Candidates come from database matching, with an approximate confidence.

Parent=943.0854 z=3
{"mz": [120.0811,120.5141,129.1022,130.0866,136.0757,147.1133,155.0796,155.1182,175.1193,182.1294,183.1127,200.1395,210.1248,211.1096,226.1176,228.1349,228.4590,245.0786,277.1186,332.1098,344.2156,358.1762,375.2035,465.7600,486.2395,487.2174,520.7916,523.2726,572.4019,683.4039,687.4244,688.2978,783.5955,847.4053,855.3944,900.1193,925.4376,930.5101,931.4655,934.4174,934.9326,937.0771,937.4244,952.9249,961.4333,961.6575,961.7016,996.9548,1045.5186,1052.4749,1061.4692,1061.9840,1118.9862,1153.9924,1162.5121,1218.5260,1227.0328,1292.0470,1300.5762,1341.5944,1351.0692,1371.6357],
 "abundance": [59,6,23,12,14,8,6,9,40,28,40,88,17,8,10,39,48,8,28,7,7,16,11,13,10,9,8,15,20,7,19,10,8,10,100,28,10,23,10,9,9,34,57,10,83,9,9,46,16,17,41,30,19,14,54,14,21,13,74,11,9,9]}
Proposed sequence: QVFESDEAPDGNSYQDDQDDLKRR
Confidence: confident, 99%
Mods: none | Monoisotopic mass: 2826.2329 Da | Mass error: +0.5 ppm | Bond coverage: 13 of 23 | Protein match: Dedicator of cytokinesis protein 7 (DOCK7, Q96N67) | Observed mass: 2826.234 Da
Marked peaks:
* 120.0811 = imm. F
* 136.0757 = imm. Y
* 175.1193 = y_1
* 200.1395 = a_2
* 210.1248 = b_2-H2O
* 211.1096 = b_2-NH3
* 228.1349 = b_2
* 245.0786 = internal-DE
* 277.1186 = internal-FE
* 332.1098 = internal-ESD
* 344.2156 = y_5 2+
* 358.1762 = b_3-NH3
* 375.2035 = b_3
* 465.7600 = y_7 2+
* 486.2395 = b_4-H2O
* 487.2174 = b_4-NH3
* 523.2726 = y_8 2+
* 572.4019 = y_4
* 687.4244 = y_5
* 688.2978 = b_6-H2O
* 855.3944 = y_14 2+
* 930.5101 = y_7
* 937.0771 = parent-H2O 3+
* 937.4244 = parent-NH3 3+
* 952.9249 = y_16-NH3 2+
* 961.4333 = y_16 2+
* 996.9548 = y_17 2+
* 1052.4749 = y_18-H2O 2+
* 1061.4692 = y_18 2+
* 1118.9862 = y_19 2+
* 1153.9924 = y_20-NH3 2+
* 1162.5121 = y_20 2+
* 1218.5260 = y_21-NH3 2+
* 1227.0328 = y_21 2+
* 1292.0470 = y_22-NH3 2+
* 1300.5762 = y_22 2+
* 1341.5944 = y_23-NH3 2+

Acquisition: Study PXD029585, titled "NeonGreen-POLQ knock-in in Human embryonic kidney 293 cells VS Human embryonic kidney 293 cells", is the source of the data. Sample: Homo sapiens. Conditions of this sample: strain: HEK-293T; material: nuclear extract; extract: mNeonGreen-Trap immunoprecipitation. Protease: trypsin. The mass spectrometer used was Orbitrap Exploris 480, with HCD as the fragmentation method.